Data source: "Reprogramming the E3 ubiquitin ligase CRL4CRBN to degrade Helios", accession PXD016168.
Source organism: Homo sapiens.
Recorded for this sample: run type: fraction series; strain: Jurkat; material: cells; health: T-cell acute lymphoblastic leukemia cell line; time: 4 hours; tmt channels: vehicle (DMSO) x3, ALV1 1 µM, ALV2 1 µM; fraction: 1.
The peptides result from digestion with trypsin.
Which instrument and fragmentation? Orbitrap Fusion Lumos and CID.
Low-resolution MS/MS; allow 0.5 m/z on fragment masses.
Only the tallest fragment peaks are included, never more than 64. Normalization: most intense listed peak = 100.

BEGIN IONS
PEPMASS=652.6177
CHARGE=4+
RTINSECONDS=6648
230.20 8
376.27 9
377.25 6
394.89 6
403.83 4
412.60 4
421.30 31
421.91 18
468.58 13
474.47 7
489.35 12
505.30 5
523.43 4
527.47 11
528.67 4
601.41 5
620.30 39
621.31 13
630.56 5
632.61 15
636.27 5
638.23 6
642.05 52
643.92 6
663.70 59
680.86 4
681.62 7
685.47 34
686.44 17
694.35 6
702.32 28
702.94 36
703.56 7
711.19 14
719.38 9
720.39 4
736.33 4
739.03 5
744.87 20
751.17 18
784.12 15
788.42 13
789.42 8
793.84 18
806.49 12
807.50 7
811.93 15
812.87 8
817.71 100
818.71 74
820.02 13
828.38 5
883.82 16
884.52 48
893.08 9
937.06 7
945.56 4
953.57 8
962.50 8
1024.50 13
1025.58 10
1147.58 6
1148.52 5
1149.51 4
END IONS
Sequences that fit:
  [TMT6plex]-FQDVSFAYPNRPDRPVLK[TMT6plex] - 99%
Formula: C115[13C]8H189N29[15N]2O31
Calculated mass: 2606.4375 Da
Error: +1.6 ppm
Bonds covered: 12 of 17
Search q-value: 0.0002
Protein match: Antigen peptide transporter 2 (TAP2, Q03519)
Residues: 470-487
Taxon: Homo sapiens
Neutral mass: 2606.442 Da
Assignments:
663.70	y15^3+
620.30	b3
685.47	y4
421.30	y5^2+
744.87	b17^3+ or y17^3+
686.44	y4 isotope
883.82	b13^2+
711.19	y10^2+
621.31	b3 isotope
788.42	b5-H2O
1024.50	b7
489.35	y2
806.49	b5
527.47	y7^2+
1025.58	b7 isotope
719.38	b4
376.27	y1
953.57	b6
474.47	y10^3+
807.50	b5 isotope
505.30	b2
720.39	b4 isotope